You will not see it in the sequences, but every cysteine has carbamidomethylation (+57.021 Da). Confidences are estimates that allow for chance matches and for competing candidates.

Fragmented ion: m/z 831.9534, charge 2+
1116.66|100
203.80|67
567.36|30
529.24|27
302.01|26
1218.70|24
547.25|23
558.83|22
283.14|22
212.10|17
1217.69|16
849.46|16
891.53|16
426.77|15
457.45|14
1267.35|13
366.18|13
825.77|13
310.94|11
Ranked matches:
1) GGPAYTPAGPQVPPLAR(me) (prob. 0.35)
Precursor neutral mass: 1661.892 Da
Fragment annotation:
b3	212.10
b4	283.14
b6-18	529.24
b6	547.25
y11^2	558.83
y5	567.36
y8	891.53
y11	1116.66
y12	1217.69
y12+i	1218.70

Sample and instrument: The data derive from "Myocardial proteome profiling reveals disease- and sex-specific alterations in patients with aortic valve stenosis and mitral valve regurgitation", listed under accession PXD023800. The material is from Homo sapiens. The sample: run type: pooled QC; method: Q Exactive HF-X, label-free data-dependent acquisition, unfractionated. Digested with trypsin. The fragments were produced by HCD.